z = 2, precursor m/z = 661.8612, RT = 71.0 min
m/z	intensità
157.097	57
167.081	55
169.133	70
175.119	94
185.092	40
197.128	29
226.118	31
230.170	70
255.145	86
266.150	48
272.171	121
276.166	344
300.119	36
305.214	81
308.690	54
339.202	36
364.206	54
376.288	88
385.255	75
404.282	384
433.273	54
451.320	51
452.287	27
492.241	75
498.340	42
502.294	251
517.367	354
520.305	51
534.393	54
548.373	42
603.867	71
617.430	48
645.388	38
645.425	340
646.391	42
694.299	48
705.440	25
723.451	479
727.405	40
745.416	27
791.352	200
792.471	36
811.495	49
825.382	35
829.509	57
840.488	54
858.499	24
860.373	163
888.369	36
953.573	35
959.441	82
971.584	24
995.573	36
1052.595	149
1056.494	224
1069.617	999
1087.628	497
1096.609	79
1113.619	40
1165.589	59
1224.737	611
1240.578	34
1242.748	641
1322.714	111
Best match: (+304.21)-QS(+79.97)PQLLPR
Confidence: high
Modified residues: a TMTpro tag on the N-terminus and phosphorylation on S2 | Calculated monoisotopic mass: 1321.7080 Da | Precursor error: -0.1 ppm | Explained intensity: 19% | Cleavages seen: 6 of 7 | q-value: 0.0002 | Source protein: Metaxin (Mtx3, D3YTP3) | Protein positions: 283-290 | Organism: Mus musculus | Observed mass: 1321.708 Da
Assigned peaks: 175.119 [y1]; 255.145 [y2-NH3]; 272.171 [y2]; 305.214 [tag ion]; 385.255 [y3]; 433.273 [b1]; 498.340 [y4]; 502.294 [b2-H3PO4]; 723.451 [y6]; 727.405 [b4-H3PO4]; 792.471 [y7-H3PO4]; 825.382 [b4]; 840.488 [b5-H3PO4]; 953.573 [b6-H3PO4]; 1322.714 [parent]

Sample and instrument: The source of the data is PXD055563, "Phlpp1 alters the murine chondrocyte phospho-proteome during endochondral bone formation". Source species: Mus musculus. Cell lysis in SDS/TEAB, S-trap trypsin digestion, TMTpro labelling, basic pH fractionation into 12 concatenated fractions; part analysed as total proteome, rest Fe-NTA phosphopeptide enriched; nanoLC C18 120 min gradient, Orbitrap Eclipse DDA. Digestion enzyme: trypsin.